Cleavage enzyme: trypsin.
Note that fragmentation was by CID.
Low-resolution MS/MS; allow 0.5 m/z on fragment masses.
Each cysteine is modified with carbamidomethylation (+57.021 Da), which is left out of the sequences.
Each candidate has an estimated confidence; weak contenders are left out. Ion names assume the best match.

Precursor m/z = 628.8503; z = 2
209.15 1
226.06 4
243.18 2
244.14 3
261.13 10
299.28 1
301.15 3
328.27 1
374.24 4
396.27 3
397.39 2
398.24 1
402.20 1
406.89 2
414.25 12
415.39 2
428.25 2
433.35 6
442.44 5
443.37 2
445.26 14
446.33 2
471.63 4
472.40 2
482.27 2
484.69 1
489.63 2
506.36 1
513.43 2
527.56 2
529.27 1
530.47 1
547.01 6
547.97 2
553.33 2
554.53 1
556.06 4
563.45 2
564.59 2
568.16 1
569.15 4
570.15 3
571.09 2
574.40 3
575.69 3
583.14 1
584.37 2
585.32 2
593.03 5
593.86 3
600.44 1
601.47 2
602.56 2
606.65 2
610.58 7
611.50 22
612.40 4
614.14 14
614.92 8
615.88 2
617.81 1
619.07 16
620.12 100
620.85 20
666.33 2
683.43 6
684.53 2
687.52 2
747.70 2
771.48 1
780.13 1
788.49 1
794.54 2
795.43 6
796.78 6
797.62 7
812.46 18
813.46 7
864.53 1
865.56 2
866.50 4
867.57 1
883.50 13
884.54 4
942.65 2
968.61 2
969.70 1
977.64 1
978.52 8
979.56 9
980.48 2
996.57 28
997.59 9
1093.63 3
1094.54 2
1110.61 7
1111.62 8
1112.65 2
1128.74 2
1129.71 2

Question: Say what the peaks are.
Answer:
parent-H2O^2: 620.12
b9: 996.57
b7: 812.46
y4: 445.26
b8: 883.50
y2: 261.13
b9+i: 997.59
b9-NH3: 979.56
y10-NH3: 1111.62
b9-H2O: 978.52
b7+i: 813.46
b6: 683.43
b7-NH3: 795.43
b8-NH3: 866.50
b8+i: 884.54
y3: 374.24
b10-NH3: 1093.63
y2-NH3: 244.14
y5: 574.40
y6: 687.52
b9-NH3+i: 980.48
y4+i: 446.33
b10-NH3+i: 1094.54
a9: 968.61
y8: 942.65
y4-NH3: 428.25
b6+i: 684.53
y10-NH3+i: 1112.65
b8-NH3+i: 867.57

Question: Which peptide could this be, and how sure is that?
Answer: QADRVLEAINK
Certainty: very high, 99%

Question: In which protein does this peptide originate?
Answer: Chemotaxis protein CheY (cheY, P24072), residues 107 to 117.

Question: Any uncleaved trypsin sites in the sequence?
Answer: Yes: after R4 (1 in all).

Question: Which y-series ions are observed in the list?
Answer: y2, y3, y4, y5, y6 and y8.